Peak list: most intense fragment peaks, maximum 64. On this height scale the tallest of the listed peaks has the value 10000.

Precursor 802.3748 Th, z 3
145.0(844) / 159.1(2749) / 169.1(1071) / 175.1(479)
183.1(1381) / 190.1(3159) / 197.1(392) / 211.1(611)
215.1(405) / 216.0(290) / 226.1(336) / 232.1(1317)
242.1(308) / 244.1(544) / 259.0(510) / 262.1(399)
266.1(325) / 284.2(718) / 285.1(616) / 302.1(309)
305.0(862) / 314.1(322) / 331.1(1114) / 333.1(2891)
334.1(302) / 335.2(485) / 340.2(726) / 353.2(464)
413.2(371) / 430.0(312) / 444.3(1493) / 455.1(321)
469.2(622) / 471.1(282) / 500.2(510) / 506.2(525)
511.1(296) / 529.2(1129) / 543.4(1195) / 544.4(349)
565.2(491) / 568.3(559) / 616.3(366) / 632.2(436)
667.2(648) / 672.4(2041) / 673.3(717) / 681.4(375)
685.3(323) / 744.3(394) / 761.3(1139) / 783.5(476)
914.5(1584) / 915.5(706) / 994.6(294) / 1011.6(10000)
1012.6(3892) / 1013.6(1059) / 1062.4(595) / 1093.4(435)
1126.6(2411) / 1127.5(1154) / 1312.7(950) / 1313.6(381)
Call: (cam)-DC(cam)PVSSFNEWDPLEEVIVGR - leaning or D(cam)C(cam)PVSSFNEWDPLEEVIVGR - doubtful
The fragments leave the site open.
Explained peaks, assuming the first: a1 145.0 | immonium W 159.1 | y1 175.1 | y2-NH3 215.1 | y2 232.1 | a2 305.0 | y3 331.1 | b2 333.1 | b3 430.0 | y4 444.3 | b4-H2O 511.1 | b4 529.2 | y5 543.4 | y5 M+1 544.4 | b5 616.3 | y6 672.4 | y6 M+1 673.3 | b6-H2O 685.3 | y7-H2O 783.5 | y8 914.5 | y8 M+1 915.5 | y9-NH3 994.6 | y9 1011.6 | y9 M+1 1012.6 | b9 1093.4 | y10 1126.6 | y10 M+1 1127.5 | y11 1312.7 | y11 M+1 1313.6

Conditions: Proteins were proteolysed with trypsin. Fragmentation was carried out by HCD. Fragment m/z values are accurate only to about 0.5.